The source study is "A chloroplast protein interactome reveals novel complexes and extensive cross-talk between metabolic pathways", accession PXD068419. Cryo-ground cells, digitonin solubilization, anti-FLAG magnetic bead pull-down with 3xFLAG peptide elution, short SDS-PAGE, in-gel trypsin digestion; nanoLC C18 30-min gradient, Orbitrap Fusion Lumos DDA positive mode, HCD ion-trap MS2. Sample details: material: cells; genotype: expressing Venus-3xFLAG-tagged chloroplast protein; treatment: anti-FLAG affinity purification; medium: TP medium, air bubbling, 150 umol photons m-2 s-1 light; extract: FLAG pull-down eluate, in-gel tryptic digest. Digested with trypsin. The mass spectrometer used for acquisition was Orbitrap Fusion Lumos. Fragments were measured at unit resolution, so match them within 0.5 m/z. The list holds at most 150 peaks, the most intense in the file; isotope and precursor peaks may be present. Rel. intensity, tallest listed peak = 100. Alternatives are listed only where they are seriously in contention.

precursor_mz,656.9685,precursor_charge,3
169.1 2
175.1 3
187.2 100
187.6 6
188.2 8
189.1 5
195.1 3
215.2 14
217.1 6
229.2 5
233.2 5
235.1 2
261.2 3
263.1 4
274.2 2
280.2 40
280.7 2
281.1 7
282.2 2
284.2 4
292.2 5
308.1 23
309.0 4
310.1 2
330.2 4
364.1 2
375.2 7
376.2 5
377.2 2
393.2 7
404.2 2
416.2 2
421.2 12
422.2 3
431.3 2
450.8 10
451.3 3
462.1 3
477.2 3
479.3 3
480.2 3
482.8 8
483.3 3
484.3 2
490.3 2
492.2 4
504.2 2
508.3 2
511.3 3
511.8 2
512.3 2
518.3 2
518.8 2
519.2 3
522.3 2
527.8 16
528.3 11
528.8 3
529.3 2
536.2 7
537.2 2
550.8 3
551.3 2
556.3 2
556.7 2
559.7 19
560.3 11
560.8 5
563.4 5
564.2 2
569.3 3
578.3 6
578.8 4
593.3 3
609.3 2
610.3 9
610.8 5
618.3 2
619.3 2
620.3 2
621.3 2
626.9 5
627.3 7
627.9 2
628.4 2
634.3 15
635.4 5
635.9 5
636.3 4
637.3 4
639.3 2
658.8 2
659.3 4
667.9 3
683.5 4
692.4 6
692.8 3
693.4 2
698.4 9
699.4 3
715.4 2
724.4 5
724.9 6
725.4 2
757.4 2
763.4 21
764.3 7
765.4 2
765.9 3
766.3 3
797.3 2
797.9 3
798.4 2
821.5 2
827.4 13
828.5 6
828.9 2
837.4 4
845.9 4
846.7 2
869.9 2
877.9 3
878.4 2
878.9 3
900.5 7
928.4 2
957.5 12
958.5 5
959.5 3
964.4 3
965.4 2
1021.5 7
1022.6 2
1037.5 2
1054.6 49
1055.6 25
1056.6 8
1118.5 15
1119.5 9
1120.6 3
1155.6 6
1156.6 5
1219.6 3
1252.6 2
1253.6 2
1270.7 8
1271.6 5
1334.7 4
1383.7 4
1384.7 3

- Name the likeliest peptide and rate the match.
  TIC[Carbamidomethyl]FLDTPGHEAFSAM[Oxidation]R
Match probability: 0.99
Lower-ranked matches: none found

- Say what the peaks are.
  175.1 [y1]; 187.2 [a2]; 215.2 [b2]; 393.2 [y3]; 480.2 [y4]; 482.8 [y8++]; 504.2 [b4-H2O]; 511.3 [y9++]; 522.3 [b4]; 559.7 [y10++]; 610.3 [y11++ or y5-NH3]; 627.3 [y5]; 667.9 [y12++]; 698.4 [y6]; 699.4 [y6 iso1]; 724.4 [y13++]; 797.9 [y14++]; 827.4 [y7]; 828.5 [y7 iso1]; 877.9 [y15++]; 964.4 [y8]; 965.4 [y8 iso1]; 1021.5 [y9]; 1022.6 [y9 iso1]; 1118.5 [y10]; 1119.5 [y10 iso1]; 1219.6 [y11]; 1334.7 [y12]

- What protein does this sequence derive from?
  Translation initiation factor IF-2, chloroplastic (CHLRE_07g341850v5, A0A2K3DKN2), residues 493 to 509.